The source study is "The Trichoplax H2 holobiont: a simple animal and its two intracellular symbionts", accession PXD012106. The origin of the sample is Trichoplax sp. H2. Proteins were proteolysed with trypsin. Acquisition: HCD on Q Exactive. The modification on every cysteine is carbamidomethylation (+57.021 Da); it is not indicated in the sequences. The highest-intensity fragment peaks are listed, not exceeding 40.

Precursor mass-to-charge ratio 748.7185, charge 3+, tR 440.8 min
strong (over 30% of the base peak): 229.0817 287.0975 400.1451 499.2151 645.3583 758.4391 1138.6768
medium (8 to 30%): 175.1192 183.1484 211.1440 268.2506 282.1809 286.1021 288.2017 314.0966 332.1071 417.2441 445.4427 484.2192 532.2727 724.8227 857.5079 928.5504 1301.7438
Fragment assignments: {"y1 +R": 175.1192, "y2 +L": 288.2017, "y3 +E": 417.2441, "y4 +D": 532.2727, "y5 +I": 645.3583, "y6 +L": 758.4391, "y7 +V": 857.5079, "y8 +A": 928.5504, "y10 +PI": 1138.6768, "y11 +Y": 1301.7438, "b2 +(ac)-AD": 229.0817, "b3 +G": 286.1021, "b4 +N": 400.1451, "b5 +V": 499.2151, "internal PI-CO": 183.1484, "internal PI": 211.1440, "internal PIA": 282.1809, "internal DGN": 287.0975, "internal EDS-H2O": 314.0966, "internal EDS": 332.1071}
Putative peptide: (ac)-ADGNVEDSIYPIAVLIDELR, 99%
Precursor error: +0.7 ppm | Explained intensity: 93% | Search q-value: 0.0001 | Source protein: Phosphatase PP2A regulatory subunit A/Splicing factor 3B subunit 1-like HEAT repeat domain-containing protein (TRIADDRAFT_35913, B3RW79) | Protein positions: 2-21 | Measured neutral mass: 2243.134 Da